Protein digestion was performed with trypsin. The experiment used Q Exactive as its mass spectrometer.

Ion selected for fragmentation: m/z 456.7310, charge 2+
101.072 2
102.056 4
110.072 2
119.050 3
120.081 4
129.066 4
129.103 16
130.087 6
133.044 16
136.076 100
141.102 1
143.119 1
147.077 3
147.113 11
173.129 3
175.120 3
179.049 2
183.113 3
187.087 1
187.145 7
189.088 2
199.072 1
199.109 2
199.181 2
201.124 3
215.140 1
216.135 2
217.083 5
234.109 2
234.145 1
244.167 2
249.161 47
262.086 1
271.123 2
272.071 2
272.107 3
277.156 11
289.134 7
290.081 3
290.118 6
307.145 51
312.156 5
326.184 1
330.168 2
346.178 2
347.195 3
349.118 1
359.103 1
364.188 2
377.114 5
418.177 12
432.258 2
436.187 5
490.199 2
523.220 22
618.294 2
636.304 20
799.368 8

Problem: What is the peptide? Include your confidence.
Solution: IYLSEC(+57.02)K
ID confidence: near certain

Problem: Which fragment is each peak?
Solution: 102.056 -> E immonium; 129.103 -> y1-H2O; 130.087 -> y1-NH3; 133.044 -> C(cam) immonium; 136.076 -> Y immonium; 147.113 -> y1; 173.129 -> internal LS-CO; 183.113 -> internal LS-H2O; 189.088 -> internal SE-CO; 199.072 -> internal SE-H2O; 201.124 -> internal LS; 217.083 -> internal SE; 249.161 -> a2; 262.086 -> internal EC(+57.02)-CO; 272.071 -> internal EC(+57.02)-H2O; 277.156 -> b2; 289.134 -> y2-H2O; 290.081 -> internal EC(+57.02); 290.118 -> y2-NH3; 307.145 -> y2; 312.156 -> internal LSE-H2O; 330.168 -> internal LSE; 346.178 -> internal YLS-H2O; 359.103 -> internal SEC(+57.02)-H2O; 364.188 -> internal YLS; 377.114 -> internal SEC(+57.02); 418.177 -> y3-H2O; 436.187 -> y3; 490.199 -> internal LSEC(+57.02); 523.220 -> y4; 618.294 -> y5-H2O; 636.304 -> y5; 799.368 -> y6

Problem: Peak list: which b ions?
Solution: b2.

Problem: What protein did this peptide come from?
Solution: Plasminogen (PLG, A0A9L0SQ87), residues 165 to 171.

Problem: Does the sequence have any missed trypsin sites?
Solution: Zero missed sites.

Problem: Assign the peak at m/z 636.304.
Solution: m/z 636.304, ion y5, the last 5 residues (LSECK), charge 1+.